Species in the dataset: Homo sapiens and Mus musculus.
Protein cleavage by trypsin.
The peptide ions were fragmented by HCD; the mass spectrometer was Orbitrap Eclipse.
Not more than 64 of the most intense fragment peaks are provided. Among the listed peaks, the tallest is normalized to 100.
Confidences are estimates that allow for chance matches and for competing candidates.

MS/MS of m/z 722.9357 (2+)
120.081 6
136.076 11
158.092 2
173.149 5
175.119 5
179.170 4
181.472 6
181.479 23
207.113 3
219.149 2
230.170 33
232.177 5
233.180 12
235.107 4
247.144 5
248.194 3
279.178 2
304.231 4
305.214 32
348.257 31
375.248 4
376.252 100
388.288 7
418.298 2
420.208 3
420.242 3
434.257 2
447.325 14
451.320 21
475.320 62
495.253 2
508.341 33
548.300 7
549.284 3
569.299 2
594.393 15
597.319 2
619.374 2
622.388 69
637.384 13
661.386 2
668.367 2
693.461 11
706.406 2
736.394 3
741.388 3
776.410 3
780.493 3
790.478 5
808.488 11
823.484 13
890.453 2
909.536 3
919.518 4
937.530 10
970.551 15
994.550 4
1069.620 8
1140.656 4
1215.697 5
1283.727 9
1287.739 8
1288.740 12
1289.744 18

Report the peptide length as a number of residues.
It contains 8 residues.

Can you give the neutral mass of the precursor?
It is 1443.857 Da, since (m/z − 1.00728) × 2 gives that value.

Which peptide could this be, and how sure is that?
[TMTpro]-AVFVSEGK[TMTpro] (0.99)

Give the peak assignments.
376.252 b1, 622.388 b3, 475.320 b2, 508.341 y2, 305.214 tag ion, 348.257 a1, 451.320 y1, 594.393 a3, 970.551 y6, 447.325 a2, 637.384 y3, 823.484 y5, 808.488 b5, 937.530 b6, 1069.620 y7, 120.081 F immonium, 790.478 b5-18, 247.144 int. VF, 919.518 b6-18, 994.550 b7, 909.536 a6, 780.493 a5, 619.374 y3-18, 706.406 y4-18, 219.149 int. VF-28

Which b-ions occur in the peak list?
b1, b2, b3, b5, b6 and b7.

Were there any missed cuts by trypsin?
None.

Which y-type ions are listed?
y1, y2, y3, y5, y6 and y7.